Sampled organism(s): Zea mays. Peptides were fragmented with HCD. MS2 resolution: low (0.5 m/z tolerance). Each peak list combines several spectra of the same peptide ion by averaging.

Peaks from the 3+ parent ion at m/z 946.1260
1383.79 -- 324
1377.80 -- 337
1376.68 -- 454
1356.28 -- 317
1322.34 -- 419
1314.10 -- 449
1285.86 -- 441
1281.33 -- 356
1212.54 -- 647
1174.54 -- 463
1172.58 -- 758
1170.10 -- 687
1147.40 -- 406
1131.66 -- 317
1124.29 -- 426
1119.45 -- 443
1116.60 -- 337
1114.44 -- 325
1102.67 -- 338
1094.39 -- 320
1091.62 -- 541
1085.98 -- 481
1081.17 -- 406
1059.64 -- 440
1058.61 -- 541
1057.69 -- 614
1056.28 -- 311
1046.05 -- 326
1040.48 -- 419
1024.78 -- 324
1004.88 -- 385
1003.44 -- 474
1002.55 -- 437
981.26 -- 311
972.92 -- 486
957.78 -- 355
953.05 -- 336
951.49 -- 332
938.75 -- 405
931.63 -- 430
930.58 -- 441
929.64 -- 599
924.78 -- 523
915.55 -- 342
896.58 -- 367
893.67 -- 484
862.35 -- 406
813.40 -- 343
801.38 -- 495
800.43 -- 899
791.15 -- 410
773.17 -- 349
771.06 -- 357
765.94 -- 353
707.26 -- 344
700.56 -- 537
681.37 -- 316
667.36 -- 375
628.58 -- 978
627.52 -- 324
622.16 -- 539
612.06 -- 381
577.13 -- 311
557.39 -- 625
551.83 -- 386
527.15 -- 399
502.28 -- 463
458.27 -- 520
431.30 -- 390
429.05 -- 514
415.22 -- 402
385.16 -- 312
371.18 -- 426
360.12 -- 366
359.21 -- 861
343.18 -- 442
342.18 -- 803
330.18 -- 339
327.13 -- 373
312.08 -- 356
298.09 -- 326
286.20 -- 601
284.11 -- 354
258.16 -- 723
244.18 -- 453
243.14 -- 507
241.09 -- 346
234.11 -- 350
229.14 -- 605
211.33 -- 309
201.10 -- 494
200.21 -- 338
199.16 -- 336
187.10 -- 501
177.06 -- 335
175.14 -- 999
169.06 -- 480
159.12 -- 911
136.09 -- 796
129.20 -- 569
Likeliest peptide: WVDGSTNTEELVEGFDQETAAVVLAR
Assignment confidence: probable
Other contenders: -
Mods: none
Theoretical neutral mass: 2835.3563 Da
Peaks accounted for: 175.14 y1, 628.58 y6, 159.12 imm(W), 800.43 y8, 359.21 y3, 1172.58 y11, 258.16 a2, 557.39 y5, 1057.69 y10, 286.20 b2, 929.64 y9, 458.27 y4 or b4, 801.38 y8 isotope, 1376.68 y13, 1119.45 b10, 930.58 y9 isotope, 1377.80 y13 isotope